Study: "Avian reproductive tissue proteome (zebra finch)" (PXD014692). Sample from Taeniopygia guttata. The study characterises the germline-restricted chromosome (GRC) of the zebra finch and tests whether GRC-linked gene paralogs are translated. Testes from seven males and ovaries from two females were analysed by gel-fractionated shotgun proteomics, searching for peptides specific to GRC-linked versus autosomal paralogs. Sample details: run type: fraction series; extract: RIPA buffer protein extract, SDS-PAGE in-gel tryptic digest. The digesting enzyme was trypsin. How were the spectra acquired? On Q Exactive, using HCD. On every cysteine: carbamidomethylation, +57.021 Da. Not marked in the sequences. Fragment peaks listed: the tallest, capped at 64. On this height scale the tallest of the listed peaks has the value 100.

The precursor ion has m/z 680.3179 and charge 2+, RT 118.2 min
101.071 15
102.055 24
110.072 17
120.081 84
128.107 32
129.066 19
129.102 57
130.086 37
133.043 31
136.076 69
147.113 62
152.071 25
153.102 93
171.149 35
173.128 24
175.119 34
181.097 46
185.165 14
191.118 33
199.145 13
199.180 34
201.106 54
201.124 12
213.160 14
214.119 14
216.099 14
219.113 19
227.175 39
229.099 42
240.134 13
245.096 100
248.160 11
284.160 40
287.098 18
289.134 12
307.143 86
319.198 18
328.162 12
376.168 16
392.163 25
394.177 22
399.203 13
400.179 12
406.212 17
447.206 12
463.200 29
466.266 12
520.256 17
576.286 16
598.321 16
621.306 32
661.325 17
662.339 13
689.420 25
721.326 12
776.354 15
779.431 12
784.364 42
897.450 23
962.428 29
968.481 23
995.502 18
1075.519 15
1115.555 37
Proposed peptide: PM(ox)FAIYTNVCK, high
Mods: oxidation on M2
Mass error: -11.0 ppm
Neutral mass: 1358.621 Da
Stretches of unproven order: P1-M2
What each peak is: 120.081: F immonium, 129.102: y_1-H2O, 130.086: y_1-NH3, 133.043: C(cam) immonium, 136.076: Y immonium, 147.113: y_1, 181.097: b_2-CH4SO, 245.096: b_2, 289.134: y_2-H2O, 307.143: y_2, 392.163: b_3, 399.203: b_4-CH4SO, 406.212: y_3, 463.200: b_4, 520.256: y_4, 576.286: b_5, 621.306: y_5, 784.364: y_6, 897.450: y_7, 968.481: y_8, 1115.555: y_9